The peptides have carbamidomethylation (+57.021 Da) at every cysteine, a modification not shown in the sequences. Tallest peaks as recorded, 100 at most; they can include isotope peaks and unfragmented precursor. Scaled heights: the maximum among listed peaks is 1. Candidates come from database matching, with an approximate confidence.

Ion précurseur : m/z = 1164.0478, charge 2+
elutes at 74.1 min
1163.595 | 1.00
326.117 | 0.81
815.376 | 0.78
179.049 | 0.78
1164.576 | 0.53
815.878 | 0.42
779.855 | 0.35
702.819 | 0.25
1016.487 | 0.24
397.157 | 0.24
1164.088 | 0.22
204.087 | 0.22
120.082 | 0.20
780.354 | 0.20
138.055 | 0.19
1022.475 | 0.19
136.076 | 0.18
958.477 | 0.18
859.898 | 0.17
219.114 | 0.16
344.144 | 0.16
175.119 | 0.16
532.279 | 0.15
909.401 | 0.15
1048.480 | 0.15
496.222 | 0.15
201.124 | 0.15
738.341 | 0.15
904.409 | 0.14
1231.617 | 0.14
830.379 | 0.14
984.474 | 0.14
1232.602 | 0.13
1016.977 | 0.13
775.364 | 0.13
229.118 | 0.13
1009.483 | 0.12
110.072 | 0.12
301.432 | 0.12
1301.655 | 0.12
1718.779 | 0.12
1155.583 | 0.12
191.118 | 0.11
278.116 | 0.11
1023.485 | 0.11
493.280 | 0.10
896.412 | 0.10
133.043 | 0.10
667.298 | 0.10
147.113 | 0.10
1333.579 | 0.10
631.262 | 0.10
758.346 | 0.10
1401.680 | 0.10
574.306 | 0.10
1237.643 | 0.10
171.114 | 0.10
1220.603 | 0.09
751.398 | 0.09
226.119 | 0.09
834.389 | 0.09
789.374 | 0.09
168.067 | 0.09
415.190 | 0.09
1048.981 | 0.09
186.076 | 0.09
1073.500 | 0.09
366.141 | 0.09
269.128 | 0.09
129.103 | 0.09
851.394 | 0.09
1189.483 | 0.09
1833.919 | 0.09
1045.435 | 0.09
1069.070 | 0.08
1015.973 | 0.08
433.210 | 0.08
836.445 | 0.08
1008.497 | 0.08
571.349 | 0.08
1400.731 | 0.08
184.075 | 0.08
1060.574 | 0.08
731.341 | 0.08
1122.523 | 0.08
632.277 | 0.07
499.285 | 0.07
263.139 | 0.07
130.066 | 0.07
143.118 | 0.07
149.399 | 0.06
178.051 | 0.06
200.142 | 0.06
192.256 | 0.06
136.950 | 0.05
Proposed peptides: {"AFVDVNEEGTEAAAATAAIVAFC": "99%"}
Mods: only the fixed ones
Theoretical neutral mass: 2326.0787 Da
Precursor error: +1.0 ppm
Matched intensity: 23%
Bond coverage: 11 of 22
Protein: Leukocyte elastase inhibitor isoform X1 (serpinb1, A0AC58I2K6)
Species: Danio rerio
Precursor neutral mass: 2326.081 Da
Marked peaks:
120.08	imm(F)
133.04	imm(C(cam))
179.05	y1
191.12	a2
219.11	b2
326.12	y2
397.16	y3
433.21	b4
496.22	y4
532.28	b5
758.35	b7-NH3
775.36	b7
904.41	b8
1045.44	b10-NH3
1333.58	b13
1718.78	b18

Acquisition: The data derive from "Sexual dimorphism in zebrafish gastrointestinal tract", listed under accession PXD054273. This one is from Danio rerio. Experimental condition: material: gastrointestinal tract. Proteins were digested with trypsin. Mass spectrometer Q Exactive HF, fragmentation HCD.